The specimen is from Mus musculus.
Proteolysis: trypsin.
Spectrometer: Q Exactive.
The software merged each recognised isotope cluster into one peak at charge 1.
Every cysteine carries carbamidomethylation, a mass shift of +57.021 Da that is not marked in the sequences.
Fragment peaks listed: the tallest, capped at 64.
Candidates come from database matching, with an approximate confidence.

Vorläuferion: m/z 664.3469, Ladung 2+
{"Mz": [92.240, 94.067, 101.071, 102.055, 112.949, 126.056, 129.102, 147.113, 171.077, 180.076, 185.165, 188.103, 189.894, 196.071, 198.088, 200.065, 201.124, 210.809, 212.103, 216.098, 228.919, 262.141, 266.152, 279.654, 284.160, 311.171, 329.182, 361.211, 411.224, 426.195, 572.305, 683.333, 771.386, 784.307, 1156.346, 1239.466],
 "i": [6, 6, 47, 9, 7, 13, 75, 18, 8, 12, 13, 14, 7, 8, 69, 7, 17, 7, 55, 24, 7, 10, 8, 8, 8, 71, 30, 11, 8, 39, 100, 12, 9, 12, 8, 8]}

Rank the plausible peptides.
QSLVEAQPNVDK (high, 99%)

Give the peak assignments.
101.071 (a1); 102.055 (imm E); 129.102 (y1-H2O); 147.113 (y1); 188.103 (a2); 198.088 (b2-H2O); 201.124 (internal SL); 212.103 (internal PN); 216.098 (b2); 262.141 (y2); 311.171 (b3-H2O); 329.182 (b3); 361.211 (y3); 411.224 (b4-NH3); 572.305 (y5); 683.333 (y6-NH3)

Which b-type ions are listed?
b2 and b3.